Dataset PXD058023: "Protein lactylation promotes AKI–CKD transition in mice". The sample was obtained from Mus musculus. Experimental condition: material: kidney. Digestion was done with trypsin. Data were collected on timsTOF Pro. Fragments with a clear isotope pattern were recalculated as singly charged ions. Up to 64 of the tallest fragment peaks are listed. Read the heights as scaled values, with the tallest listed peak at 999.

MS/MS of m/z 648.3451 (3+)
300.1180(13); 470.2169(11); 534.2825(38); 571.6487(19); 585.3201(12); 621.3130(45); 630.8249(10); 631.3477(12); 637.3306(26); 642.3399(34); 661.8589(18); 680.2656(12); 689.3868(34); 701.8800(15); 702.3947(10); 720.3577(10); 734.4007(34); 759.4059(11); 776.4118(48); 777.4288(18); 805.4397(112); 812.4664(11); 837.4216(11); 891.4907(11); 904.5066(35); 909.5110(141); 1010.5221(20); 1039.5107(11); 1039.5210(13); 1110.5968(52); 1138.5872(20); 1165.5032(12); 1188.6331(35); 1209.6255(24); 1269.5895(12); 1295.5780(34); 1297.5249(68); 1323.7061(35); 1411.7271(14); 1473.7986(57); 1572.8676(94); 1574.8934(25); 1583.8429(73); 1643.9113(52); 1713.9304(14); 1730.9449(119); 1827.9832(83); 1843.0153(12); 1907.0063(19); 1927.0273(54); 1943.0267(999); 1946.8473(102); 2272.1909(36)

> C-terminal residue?
Residue: lysine (K).

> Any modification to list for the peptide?
Yep: hydroxyisobutyrylation on K7.

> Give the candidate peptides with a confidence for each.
{"DPSAVAK(+86.04)HFVALSTNTAK": "90%"}

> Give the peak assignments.
y5: 534.2825
y6 +S: 621.3130
y7 +L: 734.4007
y8 +A: 805.4397
y9 +V: 904.5066
y11 +HF: 1188.6331
y12++ +K(+86.04): 701.8800
y13 +A: 1473.7986
y14 +V: 1572.8676
y15 +A: 1643.9113
y16 +S: 1730.9449
y17 +P: 1827.9832
b3 +DPS: 300.1180
b5 +AV: 470.2169
b9: 1039.5210
b10 +V: 1138.5872
b11 +A: 1209.6255
b12++ +L: 661.8589
y16-NH3: 1713.9304
a10: 1110.5968
prec-H2O+++: 642.3399
prec: 1943.0267

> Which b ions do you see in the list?
b3, b5, b9, b10, b11 and b12.